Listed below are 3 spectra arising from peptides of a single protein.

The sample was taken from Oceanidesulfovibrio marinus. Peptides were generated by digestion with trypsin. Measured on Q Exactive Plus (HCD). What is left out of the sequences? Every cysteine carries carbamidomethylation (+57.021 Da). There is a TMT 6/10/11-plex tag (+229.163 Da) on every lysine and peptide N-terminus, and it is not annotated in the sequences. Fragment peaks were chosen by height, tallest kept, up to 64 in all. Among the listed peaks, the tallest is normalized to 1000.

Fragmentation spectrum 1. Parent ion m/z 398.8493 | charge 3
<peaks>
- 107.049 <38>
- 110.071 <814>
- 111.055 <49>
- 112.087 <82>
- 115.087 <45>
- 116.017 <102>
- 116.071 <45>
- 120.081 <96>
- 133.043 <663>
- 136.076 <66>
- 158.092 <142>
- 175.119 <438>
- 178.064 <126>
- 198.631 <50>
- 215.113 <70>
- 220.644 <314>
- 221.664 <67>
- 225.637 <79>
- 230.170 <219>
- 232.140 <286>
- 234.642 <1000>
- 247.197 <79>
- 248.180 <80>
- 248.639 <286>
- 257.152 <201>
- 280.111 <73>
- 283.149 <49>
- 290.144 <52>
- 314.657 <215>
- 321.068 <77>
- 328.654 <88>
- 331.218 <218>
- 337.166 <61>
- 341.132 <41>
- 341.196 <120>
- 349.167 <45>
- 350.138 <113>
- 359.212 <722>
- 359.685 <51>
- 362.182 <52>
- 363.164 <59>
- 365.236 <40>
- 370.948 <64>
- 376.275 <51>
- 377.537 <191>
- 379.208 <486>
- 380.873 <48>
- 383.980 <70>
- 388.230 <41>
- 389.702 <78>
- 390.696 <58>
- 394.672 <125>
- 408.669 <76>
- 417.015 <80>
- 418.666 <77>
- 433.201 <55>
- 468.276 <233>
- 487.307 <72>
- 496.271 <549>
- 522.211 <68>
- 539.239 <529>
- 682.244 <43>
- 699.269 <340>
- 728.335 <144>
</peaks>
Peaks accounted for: 175.119 -> y1; 232.140 -> y2; 379.208 -> y3; 539.239 -> y4; 699.269 -> y5; 350.138 -> y5 2+; 418.666 -> y6 2+; 359.212 -> b1; 496.271 -> b2; 248.639 -> b2 2+; 328.654 -> b3 2+; 408.669 -> b4 2+; 158.092 -> y1-NH3; 215.113 -> y2-NH3; 362.182 -> y3-NH3; 522.211 -> y4-NH3; 682.244 -> y5-NH3; 331.218 -> a1; 468.276 -> a2; 321.068 -> internal CC; 110.071 -> imm H; 112.087 -> imm R-NH3; 120.081 -> imm F; 133.043 -> imm C(cam); 230.170 -> whole tag
Peptide candidates:
  EHCCFGR (prob. 0.99)

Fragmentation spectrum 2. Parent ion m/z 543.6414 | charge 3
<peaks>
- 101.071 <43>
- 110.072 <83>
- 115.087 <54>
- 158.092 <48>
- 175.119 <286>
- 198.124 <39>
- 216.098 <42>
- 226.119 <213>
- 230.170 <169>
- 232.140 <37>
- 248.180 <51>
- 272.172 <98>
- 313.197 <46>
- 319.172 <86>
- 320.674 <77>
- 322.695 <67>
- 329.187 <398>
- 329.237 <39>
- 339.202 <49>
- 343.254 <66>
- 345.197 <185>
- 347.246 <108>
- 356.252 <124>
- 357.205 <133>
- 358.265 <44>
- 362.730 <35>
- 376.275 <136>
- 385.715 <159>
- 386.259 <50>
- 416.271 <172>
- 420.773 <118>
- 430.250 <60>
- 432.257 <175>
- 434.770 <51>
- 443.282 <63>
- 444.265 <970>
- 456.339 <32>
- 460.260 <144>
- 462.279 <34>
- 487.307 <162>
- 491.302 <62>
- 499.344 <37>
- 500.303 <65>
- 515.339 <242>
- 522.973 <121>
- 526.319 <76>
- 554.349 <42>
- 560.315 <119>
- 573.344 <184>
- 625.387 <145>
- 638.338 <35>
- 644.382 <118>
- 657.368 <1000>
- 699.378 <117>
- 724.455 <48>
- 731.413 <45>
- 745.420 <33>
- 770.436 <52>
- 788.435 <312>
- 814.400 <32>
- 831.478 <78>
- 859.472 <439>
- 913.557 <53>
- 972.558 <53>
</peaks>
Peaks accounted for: 175.119 -> y1; 232.140 -> y2; 319.172 -> y3; 432.257 -> y4; 560.315 -> y5; 657.368 -> y6; 329.187 -> y6 2+; 460.260 -> b2; 573.344 -> b3; 644.382 -> b4; 731.413 -> b5; 788.435 -> b6; 859.472 -> b7; 972.558 -> b8; 158.092 -> y1-NH3; 320.674 -> y6-NH3 2+; 831.478 -> a7; 198.124 -> internal PQ-CO; 216.098 -> internal ASG; 226.119 -> internal PQ; 339.202 -> internal LPQ; 101.071 -> imm Q; 230.170 -> whole tag
Peptide candidates:
  TEIASGALPQISGR (prob. 0.90)

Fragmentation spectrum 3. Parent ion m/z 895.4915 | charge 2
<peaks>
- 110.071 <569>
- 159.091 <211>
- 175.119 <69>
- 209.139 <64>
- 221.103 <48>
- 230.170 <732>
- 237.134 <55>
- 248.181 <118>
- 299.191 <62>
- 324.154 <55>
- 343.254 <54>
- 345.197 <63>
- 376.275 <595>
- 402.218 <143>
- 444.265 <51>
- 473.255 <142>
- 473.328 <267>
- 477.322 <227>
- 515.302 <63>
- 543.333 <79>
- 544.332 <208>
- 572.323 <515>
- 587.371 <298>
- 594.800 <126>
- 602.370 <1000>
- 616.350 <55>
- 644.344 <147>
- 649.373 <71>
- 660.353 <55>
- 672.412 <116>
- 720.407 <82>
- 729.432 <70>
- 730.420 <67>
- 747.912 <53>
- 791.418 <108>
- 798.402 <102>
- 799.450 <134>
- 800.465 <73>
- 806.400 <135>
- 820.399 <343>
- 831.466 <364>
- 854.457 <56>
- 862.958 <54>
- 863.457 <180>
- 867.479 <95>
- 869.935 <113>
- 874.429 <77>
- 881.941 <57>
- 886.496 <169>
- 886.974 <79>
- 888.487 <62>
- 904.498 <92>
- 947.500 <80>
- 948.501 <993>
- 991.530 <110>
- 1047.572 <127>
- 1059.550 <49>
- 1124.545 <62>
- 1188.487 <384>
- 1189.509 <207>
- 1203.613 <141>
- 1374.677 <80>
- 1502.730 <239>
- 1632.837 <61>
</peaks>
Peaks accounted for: 376.275 -> y1; 473.328 -> y2; 587.371 -> y3; 799.450 -> y5; 402.218 -> b2; 515.302 -> b3; 644.344 -> b4; 791.418 -> b5; 904.498 -> b6; 991.530 -> b7; 1203.613 -> b9; 616.350 -> a4; 886.974 -> prec-NH3 2+; 230.170 -> whole tag
Peptide candidates:
  GDIEFLSPDNPK (prob. 0.99)

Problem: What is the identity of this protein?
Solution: Maltokinase (treS, A0A6P1ZFK0).

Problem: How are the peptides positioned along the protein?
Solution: EHCCFGR (466-472), GDIEFLSPDNPK (473-484), TEIASGALPQISGR (569-582).

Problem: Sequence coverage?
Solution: The coverage comes to 33 of 1118 residues, or 3%.